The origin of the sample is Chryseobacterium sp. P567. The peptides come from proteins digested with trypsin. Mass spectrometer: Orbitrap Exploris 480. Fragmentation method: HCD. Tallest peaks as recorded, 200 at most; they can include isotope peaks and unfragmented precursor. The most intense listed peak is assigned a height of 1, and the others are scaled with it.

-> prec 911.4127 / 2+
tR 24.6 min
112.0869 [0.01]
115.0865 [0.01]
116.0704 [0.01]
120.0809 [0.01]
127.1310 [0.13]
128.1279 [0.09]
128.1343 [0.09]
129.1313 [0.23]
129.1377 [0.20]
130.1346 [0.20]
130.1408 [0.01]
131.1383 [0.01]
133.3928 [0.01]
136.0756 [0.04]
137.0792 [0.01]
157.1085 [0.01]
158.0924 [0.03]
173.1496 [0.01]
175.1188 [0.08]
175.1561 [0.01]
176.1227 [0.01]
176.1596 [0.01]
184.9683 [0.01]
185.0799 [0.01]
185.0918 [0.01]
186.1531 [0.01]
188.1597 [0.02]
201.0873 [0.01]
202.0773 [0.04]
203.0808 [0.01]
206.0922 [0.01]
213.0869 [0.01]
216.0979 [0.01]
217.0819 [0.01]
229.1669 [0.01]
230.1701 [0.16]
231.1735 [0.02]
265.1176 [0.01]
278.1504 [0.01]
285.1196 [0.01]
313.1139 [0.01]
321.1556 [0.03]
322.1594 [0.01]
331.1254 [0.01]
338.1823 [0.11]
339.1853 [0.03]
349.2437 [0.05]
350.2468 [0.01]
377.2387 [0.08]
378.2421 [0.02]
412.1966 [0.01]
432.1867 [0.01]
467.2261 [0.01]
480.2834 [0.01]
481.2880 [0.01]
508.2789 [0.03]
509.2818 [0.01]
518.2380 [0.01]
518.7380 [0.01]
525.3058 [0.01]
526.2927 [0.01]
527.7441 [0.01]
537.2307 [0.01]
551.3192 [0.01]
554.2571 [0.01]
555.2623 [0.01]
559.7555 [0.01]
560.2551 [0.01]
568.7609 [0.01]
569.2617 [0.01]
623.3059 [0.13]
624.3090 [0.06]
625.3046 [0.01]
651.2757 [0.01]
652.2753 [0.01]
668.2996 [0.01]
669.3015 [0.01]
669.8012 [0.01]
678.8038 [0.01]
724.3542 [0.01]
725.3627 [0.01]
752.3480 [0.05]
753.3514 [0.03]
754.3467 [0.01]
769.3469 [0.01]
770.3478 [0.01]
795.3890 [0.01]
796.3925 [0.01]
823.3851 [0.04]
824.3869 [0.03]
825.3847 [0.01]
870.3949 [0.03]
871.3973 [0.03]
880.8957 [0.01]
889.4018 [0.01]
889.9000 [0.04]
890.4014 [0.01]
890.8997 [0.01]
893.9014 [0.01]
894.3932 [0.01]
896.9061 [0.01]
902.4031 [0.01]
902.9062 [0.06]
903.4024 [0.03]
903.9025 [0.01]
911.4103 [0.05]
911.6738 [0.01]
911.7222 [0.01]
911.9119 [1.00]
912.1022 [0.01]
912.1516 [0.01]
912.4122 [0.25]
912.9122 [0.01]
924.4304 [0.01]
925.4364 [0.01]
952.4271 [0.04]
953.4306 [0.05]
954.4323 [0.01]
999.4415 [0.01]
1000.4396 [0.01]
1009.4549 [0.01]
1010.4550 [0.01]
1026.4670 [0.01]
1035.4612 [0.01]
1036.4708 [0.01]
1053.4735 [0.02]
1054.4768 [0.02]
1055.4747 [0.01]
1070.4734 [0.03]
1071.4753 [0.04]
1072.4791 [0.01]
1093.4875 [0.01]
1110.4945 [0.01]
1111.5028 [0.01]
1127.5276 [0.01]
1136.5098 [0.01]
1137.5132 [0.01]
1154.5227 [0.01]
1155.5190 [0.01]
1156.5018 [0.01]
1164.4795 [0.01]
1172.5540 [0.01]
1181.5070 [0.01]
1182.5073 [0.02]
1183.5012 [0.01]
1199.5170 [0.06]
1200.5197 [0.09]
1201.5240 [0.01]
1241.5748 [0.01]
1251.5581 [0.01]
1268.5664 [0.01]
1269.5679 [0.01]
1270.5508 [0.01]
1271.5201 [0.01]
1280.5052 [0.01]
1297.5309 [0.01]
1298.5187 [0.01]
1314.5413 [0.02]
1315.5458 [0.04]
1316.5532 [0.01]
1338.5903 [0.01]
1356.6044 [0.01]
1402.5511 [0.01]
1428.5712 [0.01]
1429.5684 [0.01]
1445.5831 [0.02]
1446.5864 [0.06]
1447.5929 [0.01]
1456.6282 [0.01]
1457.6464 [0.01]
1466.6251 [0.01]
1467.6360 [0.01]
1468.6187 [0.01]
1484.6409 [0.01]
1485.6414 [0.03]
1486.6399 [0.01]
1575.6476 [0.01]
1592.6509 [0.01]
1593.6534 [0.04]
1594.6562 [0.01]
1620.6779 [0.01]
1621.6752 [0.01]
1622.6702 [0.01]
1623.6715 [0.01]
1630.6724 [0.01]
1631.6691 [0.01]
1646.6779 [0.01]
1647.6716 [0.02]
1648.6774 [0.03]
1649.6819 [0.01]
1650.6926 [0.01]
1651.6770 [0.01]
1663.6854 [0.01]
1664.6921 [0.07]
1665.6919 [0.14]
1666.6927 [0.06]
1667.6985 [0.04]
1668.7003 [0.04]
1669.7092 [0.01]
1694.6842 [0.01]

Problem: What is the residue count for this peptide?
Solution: It contains 13 residues.

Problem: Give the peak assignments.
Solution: imm. R-NH3 (112.0869), imm. F (120.0809), reporter (127.1310), reporter (128.1279), reporter (128.1343), reporter (129.1313), reporter (129.1377), reporter (130.1346), reporter (130.1408), reporter (131.1383), imm. Y (136.0756), imm. Y iso1 (137.0792), y1-H2O (157.1085), y1-NH3 (158.0924), y1 (175.1188), y1 iso1 (176.1227), int(EA) (201.0873), int(TN) (216.0979), int(SE) (217.0819), whole tag (230.1701), whole tag iso1 (231.1735), int(NSE-H2O) (313.1139), y2-NH3 (321.1556), y2-NH3 iso1 (322.1594), int(NSE) (331.1254), y2 (338.1823), y2 iso1 (339.1853), a1 (349.2437), a1 iso1 (350.2468), b1 (377.2387), b1 iso1 (378.2421), y3 (467.2261), a2 (480.2834), a2 iso1 (481.2880), b2 (508.2789), b2 iso1 (509.2818), y4-NH3 (537.2307), y4 (554.2571), y4 iso1 (555.2623), b3 (623.3059), b3 iso1 (624.3090), y5-NH3 (651.2757), y5-NH3 iso1 (652.2753), y5 (668.2996), y5 iso1 (669.3015), a4 (724.3542), a4 iso1 (725.3627), b4 (752.3480), b4 iso1 (753.3514), y6 (769.3469), y6 iso1 (770.3478), a5 (795.3890), a5 iso1 (796.3925), b5 (823.3851), b5 iso1 (824.3869), b5 iso2 (825.3847), y7 (870.3949), y7 iso1 (871.3973), parent-H2O^2+ (902.4031), parent-NH3^2+ (902.9062), parent-NH3^2+ iso1 (903.4024), parent-NH3^2+ iso2 (903.9025), parent^2+ (911.4103), a6 (924.4304), a6 iso1 (925.4364), b6 (952.4271), b6 iso1 (953.4306), b6 iso2 (954.4323), y8 (999.4415), y8 iso1 (1000.4396), b7-H2O (1035.4612), b7-H2O iso1 (1036.4708), b7 (1053.4735), b7 iso1 (1054.4768), b7 iso2 (1055.4747), y9 (1070.4734), b8-H2O (1136.5098), b8 (1154.5227), y10-H2O (1181.5070), y10 (1199.5170), b9 (1268.5664), y11 (1314.5413), y12 (1445.5831), b11-H2O (1466.6251), b11 (1484.6409), b12-NH3 (1630.6724), b12-NH3 iso1 (1631.6691)

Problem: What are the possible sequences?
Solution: [+229.1629]-FMDEAETTNSEYR
Match confidence: confident

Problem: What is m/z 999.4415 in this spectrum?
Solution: m/z 999.4415: y8, the last 8 residues (ETTNSEYR), charge 1+.

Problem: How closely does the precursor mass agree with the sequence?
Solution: The calculated m/z is 911.4118, so the error is +1.0 ppm.